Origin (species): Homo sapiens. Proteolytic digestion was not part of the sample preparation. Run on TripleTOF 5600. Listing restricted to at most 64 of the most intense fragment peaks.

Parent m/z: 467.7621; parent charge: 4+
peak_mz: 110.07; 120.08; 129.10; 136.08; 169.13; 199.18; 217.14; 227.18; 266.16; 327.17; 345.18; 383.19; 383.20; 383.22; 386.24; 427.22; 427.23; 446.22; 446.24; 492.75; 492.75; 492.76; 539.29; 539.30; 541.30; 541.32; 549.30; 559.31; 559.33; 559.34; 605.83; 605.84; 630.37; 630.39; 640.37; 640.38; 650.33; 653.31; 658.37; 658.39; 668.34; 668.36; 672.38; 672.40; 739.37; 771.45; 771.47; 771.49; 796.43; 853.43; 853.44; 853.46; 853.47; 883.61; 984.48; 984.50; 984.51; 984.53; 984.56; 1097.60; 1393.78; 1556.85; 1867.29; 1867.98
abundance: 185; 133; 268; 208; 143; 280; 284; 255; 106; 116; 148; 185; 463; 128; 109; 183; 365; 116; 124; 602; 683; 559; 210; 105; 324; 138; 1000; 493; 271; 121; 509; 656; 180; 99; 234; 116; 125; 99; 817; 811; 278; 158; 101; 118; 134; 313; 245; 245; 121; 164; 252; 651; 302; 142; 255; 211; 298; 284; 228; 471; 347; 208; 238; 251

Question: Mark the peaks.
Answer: 110.07 Imm-H, 199.18 int. LL-CO, 227.18 int. LL, 327.17 b3-H2O, 345.18 b3, 383.20 y4, 386.24 b7^2, 427.23 y9^2, 446.22 b4, 492.75 y10^2, 539.29 y6, 541.30 b5-H2O, 549.30 y11^2, 559.31 b5, 605.83 y12^2, 630.39 a6, 640.37 b6-H2O, 650.33 y7-H2O, 658.37 b6, 668.34 y7, 771.47 b7, 796.43 y8, 853.46 y9, 984.50 y10, 1097.60 y11

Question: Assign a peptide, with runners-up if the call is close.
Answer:
* TDKTLVLLMGKEGVHGGL, probability 99%

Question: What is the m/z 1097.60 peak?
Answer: The ion y11 accounts for m/z 1097.60: the last 11 residues (LMGKEGVHGGL), charge 1+.

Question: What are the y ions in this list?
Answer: y4, y6, y7, y8, y9, y10, y11 and y12.

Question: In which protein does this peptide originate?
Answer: Profilin-1 (PFN1, P07737), residues 106 to 123.

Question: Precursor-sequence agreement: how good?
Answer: From the calculated m/z, 467.7632, an error of -2.4 ppm follows.